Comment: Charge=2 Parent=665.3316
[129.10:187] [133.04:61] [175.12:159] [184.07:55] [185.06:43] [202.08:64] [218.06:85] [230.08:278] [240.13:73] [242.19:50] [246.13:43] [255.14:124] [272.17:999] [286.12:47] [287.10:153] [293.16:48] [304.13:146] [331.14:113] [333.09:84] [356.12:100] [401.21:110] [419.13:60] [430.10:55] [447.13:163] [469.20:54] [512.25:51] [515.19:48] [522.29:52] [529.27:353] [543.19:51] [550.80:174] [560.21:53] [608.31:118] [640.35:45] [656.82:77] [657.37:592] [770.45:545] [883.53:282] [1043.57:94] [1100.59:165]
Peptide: NDGC(cam)LLKQEPR [99%]
Share of listed intensity explained: 86% | Neutral mass: 1328.649 Da | Residues whose order the peaks leave open: none
Fragment ions: 175.12 (y1) | 272.17 (y2) | 401.21 (y3) | 529.27 (y4) | 657.37 (y5) | 770.45 (y6) | 883.53 (y7) | 1043.57 (y8) | 522.29 (y8++) | 1100.59 (y9) | 550.80 (y9++) | 608.31 (y10++) | 230.08 (b2) | 287.10 (b3) | 447.13 (b4) | 560.21 (b5) | 255.14 (y2-NH3) | 512.25 (y4-NH3) | 640.35 (y5-NH3) | 430.10 (b4-NH3) | 543.19 (b5-NH3) | 202.08 (a2) | 419.13 (a4) | 656.82 (p-NH3++) | 218.06 (int GC(cam)) | 242.19 (int LK) | 331.14 (int GC(cam)L) | 333.09 (int DGC(cam)) | 133.04 (Imm-C(cam))

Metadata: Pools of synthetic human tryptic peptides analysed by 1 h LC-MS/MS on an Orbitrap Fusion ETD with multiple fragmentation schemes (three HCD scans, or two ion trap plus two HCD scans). The sample: run type: standard. Fragmentation type: HCD. No biological sample was used; the peptides were synthesised.